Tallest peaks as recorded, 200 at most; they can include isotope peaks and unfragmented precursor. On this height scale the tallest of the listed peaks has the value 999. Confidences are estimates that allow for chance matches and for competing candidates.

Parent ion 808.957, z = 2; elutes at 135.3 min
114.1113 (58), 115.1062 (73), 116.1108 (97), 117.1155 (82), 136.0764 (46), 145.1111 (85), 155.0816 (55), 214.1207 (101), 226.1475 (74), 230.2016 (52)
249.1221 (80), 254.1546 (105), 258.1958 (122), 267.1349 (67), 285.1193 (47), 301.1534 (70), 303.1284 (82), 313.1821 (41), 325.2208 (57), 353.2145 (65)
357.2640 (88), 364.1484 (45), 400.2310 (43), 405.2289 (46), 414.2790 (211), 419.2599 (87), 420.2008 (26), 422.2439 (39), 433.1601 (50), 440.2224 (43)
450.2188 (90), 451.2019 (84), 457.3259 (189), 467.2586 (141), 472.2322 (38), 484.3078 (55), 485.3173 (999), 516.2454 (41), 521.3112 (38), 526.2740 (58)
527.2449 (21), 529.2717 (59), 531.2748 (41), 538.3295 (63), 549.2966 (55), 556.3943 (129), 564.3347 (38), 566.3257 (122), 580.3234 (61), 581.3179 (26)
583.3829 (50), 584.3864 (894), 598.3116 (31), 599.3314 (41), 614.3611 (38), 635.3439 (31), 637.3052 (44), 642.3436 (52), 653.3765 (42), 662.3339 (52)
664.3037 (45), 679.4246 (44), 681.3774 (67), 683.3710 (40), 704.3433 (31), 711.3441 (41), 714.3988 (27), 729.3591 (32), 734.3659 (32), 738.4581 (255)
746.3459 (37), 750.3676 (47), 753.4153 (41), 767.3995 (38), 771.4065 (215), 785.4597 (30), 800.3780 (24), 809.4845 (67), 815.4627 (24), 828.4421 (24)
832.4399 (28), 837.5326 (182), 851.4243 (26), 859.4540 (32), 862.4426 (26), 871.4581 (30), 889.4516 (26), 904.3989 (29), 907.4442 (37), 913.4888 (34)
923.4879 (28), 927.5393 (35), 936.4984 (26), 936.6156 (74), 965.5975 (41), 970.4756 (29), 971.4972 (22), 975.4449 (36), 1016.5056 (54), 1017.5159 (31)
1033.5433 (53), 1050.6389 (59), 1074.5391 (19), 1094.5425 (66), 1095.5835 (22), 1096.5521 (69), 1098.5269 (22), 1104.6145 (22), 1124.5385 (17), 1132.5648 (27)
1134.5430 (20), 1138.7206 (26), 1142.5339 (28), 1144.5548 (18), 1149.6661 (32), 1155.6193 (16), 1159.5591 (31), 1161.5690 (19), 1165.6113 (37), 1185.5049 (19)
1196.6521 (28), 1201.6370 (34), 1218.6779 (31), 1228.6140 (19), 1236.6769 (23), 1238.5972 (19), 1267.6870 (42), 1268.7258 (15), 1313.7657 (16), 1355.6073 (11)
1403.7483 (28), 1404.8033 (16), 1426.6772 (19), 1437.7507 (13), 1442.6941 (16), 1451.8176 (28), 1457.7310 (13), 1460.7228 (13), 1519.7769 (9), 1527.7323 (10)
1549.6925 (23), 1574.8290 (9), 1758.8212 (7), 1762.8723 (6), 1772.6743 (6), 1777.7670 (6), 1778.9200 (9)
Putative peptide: (itraq4)-IVGAVPGVVNVSNTF
Estimated confidence: near certain
Also possible: nothing close
Formula: C71[13C]3H121N18[15N]O21; Calculated monoisotopic mass: 1615.9055 Da; Intensity explained: 50%; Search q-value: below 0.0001; Organism: Acidithiobacillus ferrooxidans; Order not shown by the fragments: P6-G7, V11-N13
Peaks accounted for: 267.1349 [y2]; 1033.5433 [y10]; 258.1958 [b1]; 357.2640 [b2]; 414.2790 [b3]; 485.3173 [b4]; 584.3864 [b5]; 738.4581 [b7]; 837.5326 [b8]; 936.6156 [b9]; 1050.6389 [b10]; 1451.8176 [b14]; 249.1221 [y2-H2O]; 364.1484 [y3-NH3]; 664.3037 [y6-NH3]; 862.4426 [y8-NH3]; 1016.5056 [y10-NH3]; 230.2016 [a1]; 457.3259 [a4]; 556.3943 [a5]; 155.0816 [internal PG]; 285.1193 [internal SNT-H2O]; 303.1284 [internal SNT]; 467.2586 [internal PGVVN]; 566.3257 [internal PGVVNV]; 114.1113 [tag reporter]; 115.1062 [tag reporter]; 116.1108 [tag reporter]; 117.1155 [tag reporter]; 1017.5159 [y10-NH3 iso1]

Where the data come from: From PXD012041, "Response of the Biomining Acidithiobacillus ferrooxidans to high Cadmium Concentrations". The sample under study is from Acidithiobacillus ferrooxidans ATCC 53993. Sample conditions: strain: ATCC 53993; material: cells; itraq mix: control (114), adapted to 100 mM CdSO4 (115), 60 min shock in 75 mM CdSO4 (116). Proteolysis was carried out with trypsin. Instrument = TripleTOF 5600.